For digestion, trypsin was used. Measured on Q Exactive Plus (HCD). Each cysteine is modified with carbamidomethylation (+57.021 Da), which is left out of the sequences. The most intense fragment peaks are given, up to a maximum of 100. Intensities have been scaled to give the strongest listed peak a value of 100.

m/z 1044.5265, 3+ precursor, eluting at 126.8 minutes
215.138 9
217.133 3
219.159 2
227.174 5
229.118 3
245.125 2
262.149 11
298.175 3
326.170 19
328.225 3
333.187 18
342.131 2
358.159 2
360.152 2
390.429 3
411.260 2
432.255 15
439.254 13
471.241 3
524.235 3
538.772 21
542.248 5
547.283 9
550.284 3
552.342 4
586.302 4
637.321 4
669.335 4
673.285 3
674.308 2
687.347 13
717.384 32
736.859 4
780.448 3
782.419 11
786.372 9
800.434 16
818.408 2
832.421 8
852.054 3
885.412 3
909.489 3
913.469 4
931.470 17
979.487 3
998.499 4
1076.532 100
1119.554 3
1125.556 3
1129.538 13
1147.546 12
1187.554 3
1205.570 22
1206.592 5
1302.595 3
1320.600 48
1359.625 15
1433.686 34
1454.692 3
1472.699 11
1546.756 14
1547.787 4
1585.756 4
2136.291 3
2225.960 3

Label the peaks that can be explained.
1076.532 is y10 | 1320.600 is y12 | 1433.686 is y13 | 717.384 is y7 | 1205.570 is y11 | 538.772 is y10(2+) | 326.170 is int PDL | 333.187 is y3 | 931.470 is b8 | 800.434 is b7 | 1359.625 is b12 | 432.255 is y4 | 1546.756 is y14 | 1129.538 is b10-H2O | 439.254 is int PDLL | 687.347 is b6 | 1147.546 is b10 | 782.419 is b7-H2O | 1472.699 is b13 | 262.149 is y2 | 547.283 is y5 | 215.138 is b2 | 832.421 is y8 | 227.174 is int LL | 913.469 is b8-H2O | 669.335 is b6-H2O | 979.487 is y9 | 1454.692 is b13-H2O | 1302.595 is y12-H2O | 1187.554 is y11-H2O | 229.118 is int DL | 1119.554 is a10 | 471.241 is int ILDE | 328.225 is b3 | 342.131 is int EPD | 358.159 is int LDE | 245.125 is y2-NH3 | 360.152 is int PFD

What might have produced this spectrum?
TLLCQALMSEPDLLILDEPFDGLDVASR (0.99)